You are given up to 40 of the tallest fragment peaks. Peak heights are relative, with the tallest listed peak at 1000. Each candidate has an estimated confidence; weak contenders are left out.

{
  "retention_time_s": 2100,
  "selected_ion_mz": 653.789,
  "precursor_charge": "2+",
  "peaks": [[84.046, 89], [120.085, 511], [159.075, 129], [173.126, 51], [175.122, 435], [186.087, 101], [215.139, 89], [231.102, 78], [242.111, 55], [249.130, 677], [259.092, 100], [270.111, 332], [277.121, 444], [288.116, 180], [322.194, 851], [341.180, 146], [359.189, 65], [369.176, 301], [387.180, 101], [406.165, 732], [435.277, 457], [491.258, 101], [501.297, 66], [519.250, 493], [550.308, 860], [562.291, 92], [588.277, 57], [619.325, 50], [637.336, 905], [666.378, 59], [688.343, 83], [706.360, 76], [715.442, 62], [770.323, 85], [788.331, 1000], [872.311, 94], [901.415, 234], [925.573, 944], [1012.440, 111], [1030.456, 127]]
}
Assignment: FEELC[Trioxidation]SDLFR (0.90)
Mods: trioxidation on C5
Formula: C56H83N13O21S
Calculated monoisotopic mass: 1305.5547 Da
Backbone bonds with an ion: 8 of 9
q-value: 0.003
Neutral mass: 1305.563 Da
Order not shown by the fragments: F1-E2
Peak identities: 84.046 (immonium E-H2O), 120.085 (immonium F), 175.122 (y1), 249.130 (a2), 277.121 (b2), 322.194 (y2), 406.165 (b3), 435.277 (y3), 491.258 (a4), 519.250 (b4), 550.308 (y4), 619.325 (y5-H2O), 637.336 (y5), 770.323 (y6-H2O), 788.331 (y6), 872.311 (b7), 901.415 (y7), 1012.440 (y8-H2O), 1030.456 (y8)

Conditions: Biological source: Homo sapiens. Conditions of this sample: strain: HEK293; material: cells; genotype: overexpression of FLAG-ANKRD55 isoform 001; extract: total protein extract, FLAG immunoprecipitate; method: nanoLC-MS/MS, LTQ Orbitrap XL, DDA CID. Protein cleavage by trypsin. Fragmentation was done with CID.